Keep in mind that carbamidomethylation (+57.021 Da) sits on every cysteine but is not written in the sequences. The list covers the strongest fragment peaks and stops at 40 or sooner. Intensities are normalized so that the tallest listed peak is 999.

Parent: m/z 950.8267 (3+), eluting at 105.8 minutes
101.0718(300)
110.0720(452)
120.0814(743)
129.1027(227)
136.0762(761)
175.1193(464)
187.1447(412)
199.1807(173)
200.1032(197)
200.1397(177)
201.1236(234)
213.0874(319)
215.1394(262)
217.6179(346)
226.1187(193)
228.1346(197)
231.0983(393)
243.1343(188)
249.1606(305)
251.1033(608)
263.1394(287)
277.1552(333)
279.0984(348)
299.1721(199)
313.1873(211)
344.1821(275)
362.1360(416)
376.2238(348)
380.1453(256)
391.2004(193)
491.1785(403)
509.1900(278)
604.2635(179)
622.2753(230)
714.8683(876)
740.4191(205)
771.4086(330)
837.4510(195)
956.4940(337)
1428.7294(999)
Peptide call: DYTELLAQVYLLPDFLSEHSK[GG]VR - fairly confident, 90%
Chemical formula: C130H200N32O40 | Precursor mass error: -0.6 ppm | Explained intensity: 89% | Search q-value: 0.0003 | Protein: DNA repair protein RAD51 homolog 3 (RAD51C, O43502) | Position in protein: 215-237 | Neutral mass: 2849.458 Da | Stretches of unproven order: D1-Y2, L6-L11, P13-L16, S17-E18, H19-V22
Peak identities: y1 = 175.1193; y5 = 740.4191; y7 = 956.4940; y11 = 1428.7294; y11^2 = 714.8683; y12^2 = 771.4086; b2 = 279.0984; b3 = 380.1453; b4 = 509.1900; b5 = 622.2753; b3-H2O = 362.1360; b4-H2O = 491.1785; b5-H2O = 604.2635; a2 = 251.1033; AQ internal = 200.1032; QV-CO internal = 200.1397; LS internal = 201.1236; PD internal = 213.0874; EL-CO internal = 215.1394; QV internal = 228.1346; TE internal = 231.0983; EL internal = 243.1343; YL-CO internal = 249.1606; VY internal = 263.1394; YL internal = 277.1552; AQV internal = 299.1721; LAQ internal = 313.1873; TEL internal = 344.1821; VYL internal = 376.2238; QVY internal = 391.2004; imm. Q = 101.0718; imm. H = 110.0720; imm. F = 120.0814; imm. Y = 136.0762

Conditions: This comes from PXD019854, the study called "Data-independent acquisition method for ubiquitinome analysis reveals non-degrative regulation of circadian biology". The sample was sourced from Homo sapiens. Recorded for this sample: strain: U2OS; material: cells; treatment: MG132 (proteasome inhibitor); dose: 10 µM; time: 4 h; medium: DMEM with 10% fetal bovine serum; extract: diGly (K-ε-GG) antibody enrichment; fraction: pool P2. Digestion: trypsin. Instrument = Q Exactive; fragmentation = HCD.